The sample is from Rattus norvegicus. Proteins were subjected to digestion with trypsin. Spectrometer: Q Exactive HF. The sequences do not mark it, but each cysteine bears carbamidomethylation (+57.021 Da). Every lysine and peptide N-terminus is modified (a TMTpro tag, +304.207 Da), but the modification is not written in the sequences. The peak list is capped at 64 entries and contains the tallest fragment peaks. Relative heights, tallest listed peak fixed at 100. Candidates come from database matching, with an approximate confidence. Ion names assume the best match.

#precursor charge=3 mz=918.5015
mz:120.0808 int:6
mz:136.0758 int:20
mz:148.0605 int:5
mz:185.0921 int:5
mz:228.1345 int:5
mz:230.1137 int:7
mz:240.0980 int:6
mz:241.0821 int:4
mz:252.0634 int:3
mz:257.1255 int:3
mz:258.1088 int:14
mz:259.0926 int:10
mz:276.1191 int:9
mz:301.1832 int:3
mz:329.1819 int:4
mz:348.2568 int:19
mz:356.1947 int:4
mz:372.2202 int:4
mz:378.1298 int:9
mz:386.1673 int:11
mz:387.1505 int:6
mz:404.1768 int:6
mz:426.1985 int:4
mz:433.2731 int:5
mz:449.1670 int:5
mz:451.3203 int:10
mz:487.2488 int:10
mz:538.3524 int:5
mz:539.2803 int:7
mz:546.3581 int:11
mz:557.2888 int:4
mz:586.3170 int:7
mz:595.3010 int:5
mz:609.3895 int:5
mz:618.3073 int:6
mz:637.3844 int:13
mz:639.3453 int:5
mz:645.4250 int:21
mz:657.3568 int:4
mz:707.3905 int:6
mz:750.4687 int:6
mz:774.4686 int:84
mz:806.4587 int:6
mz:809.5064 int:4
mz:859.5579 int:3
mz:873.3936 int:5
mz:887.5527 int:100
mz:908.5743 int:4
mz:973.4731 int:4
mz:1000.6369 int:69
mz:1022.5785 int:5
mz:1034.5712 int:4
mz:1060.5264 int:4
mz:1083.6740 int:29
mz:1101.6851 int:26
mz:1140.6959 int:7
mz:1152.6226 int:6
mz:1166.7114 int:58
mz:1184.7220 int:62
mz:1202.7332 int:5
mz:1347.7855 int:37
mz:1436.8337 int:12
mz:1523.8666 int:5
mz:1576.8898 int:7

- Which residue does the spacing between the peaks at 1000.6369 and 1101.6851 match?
  The observed gap, 101.0482, agrees with the residue mass of threonine (T), 101.0477.

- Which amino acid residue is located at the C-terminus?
  Glutamate (E).

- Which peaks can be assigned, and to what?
  148.06 → y1
276.12 → y2
404.18 → y3
1060.53 → y10
433.27 → b1
546.36 → b2
645.43 → b3
774.47 → b4
887.55 → b5
1000.64 → b6
1101.69 → b7
1202.73 → b8
1436.83 → b10
1523.87 → b11
258.11 → y2-H2O
259.09 → y2-NH3
386.17 → y3-H2O
387.15 → y3-NH3
873.39 → y8-NH3
1083.67 → b7-H2O
1184.72 → b8-H2O
1347.79 → b9-H2O
1576.89 → b12-H2O
859.56 → a5
228.13 → internal-QV
230.11 → internal-TQ
257.13 → internal-QQ
329.18 → internal-TQV
356.19 → internal-QVQ
136.08 → imm(Y)

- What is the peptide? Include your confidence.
  QIVEILTTYASAVGIGTTQVQQE (99%)

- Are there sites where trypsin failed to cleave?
  Zero missed sites.

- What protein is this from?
  MICOS complex subunit MIC60 (Immt, A0A8I6A9C1), residues 737 to 759.

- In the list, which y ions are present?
  y1, y2, y3 and y10.